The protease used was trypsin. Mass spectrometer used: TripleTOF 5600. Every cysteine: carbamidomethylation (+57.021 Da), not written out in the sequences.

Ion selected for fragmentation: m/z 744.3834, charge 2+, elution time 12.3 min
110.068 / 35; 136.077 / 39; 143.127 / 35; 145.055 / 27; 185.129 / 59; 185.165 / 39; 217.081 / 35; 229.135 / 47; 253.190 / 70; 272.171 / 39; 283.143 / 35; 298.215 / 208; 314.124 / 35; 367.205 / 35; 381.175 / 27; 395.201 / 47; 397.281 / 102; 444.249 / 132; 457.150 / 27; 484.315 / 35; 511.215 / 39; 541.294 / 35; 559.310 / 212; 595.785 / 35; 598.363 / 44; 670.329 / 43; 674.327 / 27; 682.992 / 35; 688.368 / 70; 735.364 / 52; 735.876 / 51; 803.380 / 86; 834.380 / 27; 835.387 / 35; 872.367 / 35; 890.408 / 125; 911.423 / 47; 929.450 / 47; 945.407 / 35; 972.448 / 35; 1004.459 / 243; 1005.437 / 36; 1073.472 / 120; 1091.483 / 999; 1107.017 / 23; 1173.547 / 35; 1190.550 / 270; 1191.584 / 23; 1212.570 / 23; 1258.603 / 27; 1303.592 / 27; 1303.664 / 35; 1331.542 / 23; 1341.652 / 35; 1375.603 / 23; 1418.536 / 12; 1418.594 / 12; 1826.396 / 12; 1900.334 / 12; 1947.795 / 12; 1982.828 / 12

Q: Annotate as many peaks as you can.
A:
185.129: b(2)
217.081: DT internal
298.215: b(3)
397.281: b(4)
444.249: y(4)-H2O
484.315: b(5)
541.294: y(5)-H2O
559.310: y(5)
595.785: y(11) 2+
598.363: b(6)
670.329: y(6)-H2O
735.364: parent-H2O 2+
735.876: parent-NH3 2+
803.380: y(7)
890.408: y(8)
929.450: b(9)
1004.459: y(9)
1073.472: y(10)-H2O
1091.483: y(10)
1173.547: y(11)-NH3
1190.550: y(11)
1341.652: b(13)

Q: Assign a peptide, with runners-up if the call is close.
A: LALVSNSDEPDTVK, very high, 99%

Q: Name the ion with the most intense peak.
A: m/z 1091.483 is y(10): the last 10 residues (SNSDEPDTVK), charge 1+.

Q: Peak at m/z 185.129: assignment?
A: m/z 185.129, ion b(2), the first 2 residues (LA), charge 1+.